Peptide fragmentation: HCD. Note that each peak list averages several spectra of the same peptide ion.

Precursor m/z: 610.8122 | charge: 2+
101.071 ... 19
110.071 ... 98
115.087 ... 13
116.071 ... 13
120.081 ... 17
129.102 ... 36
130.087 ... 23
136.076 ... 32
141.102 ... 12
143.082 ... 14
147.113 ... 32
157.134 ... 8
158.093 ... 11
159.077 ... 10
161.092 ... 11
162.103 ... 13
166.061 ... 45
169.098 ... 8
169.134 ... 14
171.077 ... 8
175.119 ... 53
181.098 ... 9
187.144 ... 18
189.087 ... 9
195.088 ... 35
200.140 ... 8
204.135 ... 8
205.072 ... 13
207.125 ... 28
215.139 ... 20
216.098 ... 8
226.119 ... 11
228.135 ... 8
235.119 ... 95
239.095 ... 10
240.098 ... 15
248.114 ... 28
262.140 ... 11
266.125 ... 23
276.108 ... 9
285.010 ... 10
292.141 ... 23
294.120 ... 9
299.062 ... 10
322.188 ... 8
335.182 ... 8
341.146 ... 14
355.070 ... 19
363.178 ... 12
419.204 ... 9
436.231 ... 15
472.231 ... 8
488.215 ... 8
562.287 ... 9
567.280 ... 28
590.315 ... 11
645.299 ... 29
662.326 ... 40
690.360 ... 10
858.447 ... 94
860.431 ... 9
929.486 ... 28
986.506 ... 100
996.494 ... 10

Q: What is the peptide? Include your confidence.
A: {"PHGAPVPENFR": 0.99}

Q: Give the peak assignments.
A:
175.119 y1
322.188 y2
436.231 y3
662.326 y5
858.447 y7
929.486 y8
986.506 y9
562.287 y10(2+)
235.119 b2
292.141 b3
363.178 b4
158.093 y1-17
419.204 y3-17
645.299 y5-17
207.125 a2
335.182 a4
141.102 internal AP-28
169.098 internal AP
195.088 internal HG
226.119 internal GAP
266.125 internal HGA
341.146 internal PEN
488.215 internal PENF
110.071 imm(H)
120.081 imm(F)